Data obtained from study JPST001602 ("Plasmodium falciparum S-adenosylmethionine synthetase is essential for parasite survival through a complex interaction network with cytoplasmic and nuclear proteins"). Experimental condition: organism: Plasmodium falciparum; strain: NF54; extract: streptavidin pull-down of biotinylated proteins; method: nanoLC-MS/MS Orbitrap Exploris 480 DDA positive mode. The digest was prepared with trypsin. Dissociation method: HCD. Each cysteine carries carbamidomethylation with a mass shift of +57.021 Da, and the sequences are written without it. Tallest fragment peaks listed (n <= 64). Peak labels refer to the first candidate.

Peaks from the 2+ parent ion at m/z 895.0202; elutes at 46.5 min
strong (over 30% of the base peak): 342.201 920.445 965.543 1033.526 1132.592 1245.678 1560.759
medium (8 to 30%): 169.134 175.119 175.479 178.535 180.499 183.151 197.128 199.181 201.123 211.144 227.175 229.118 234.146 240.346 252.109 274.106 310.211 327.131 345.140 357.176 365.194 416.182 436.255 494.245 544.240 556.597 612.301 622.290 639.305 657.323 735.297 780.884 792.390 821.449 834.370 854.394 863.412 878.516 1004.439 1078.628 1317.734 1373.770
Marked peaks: y7 at 878.52 | y8 at 965.54 | y9 at 1078.63 | b2 at 227.18 | b3 at 342.20 | a2 at 199.18
Interpretation: LIDIQQISPFVLFQK [0.90]
Chemical formula: C86H137N19O22
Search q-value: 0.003
Observed mass: 1788.026 Da